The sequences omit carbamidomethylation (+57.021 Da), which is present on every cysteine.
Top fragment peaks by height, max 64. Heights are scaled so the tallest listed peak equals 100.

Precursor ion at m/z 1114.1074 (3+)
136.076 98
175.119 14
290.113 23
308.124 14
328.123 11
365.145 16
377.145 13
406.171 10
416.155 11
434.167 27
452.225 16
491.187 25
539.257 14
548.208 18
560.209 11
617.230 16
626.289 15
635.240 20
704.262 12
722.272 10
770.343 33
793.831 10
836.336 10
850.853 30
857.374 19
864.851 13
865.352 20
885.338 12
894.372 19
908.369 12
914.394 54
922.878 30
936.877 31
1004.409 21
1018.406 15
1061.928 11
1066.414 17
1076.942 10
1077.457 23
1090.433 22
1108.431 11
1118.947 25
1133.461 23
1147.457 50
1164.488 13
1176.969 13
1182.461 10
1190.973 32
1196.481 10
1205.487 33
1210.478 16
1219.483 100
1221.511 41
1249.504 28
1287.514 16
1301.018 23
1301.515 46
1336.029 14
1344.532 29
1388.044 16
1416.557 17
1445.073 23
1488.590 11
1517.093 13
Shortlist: {"GSYGSGGSSYGSGGGSYGS[Formyl]GGGGGGHGSYGSGSSSGGYR": "40%", "GSYGSGGSSYGSGGGS[Formyl]YGSGGGGGGHGSYGSGSSSGGYR": "35%", "anything else": "25%"}
Observed mass: 3339.300 Da
Ion assignments under the best match:
136.076  Y immonium
175.119  y1
290.113  b3-H2O
308.124  b3
365.145  b4
434.167  b5-H2O
452.225  y4
491.187  b6-H2O
539.257  y5
548.208  b7-H2O
626.289  y6
635.240  b8-H2O
722.272  b9-H2O
770.343  y8
793.831  y18++
850.853  y20++
857.374  y9
885.338  b10-H2O
908.369  y21++
914.394  y10
936.877  y22++
1018.406  y23++
1061.928  y24++
1077.457  y11
1090.433  y25++
1108.431  prec-NH3+++
1118.947  y26++
1147.457  y27++
1164.488  y12
1182.461  y28-NH3++
1190.973  y28++
1210.478  y29-H2O++
1219.483  y29++
1221.511  y13
1301.018  y30++
1301.515  y30++ isotope
1336.029  y31-NH3++
1344.532  y31++
1388.044  y32++
1416.557  y33++
1488.590  y35++
1517.093  y36++

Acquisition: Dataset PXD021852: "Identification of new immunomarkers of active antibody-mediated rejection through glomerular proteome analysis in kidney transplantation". The sample was obtained from Homo sapiens. Conditions of this sample: material: laser-microdissected glomeruli from FFPE kidney allograft biopsy. Digest: trypsin. Instrument: Orbitrap Fusion Lumos.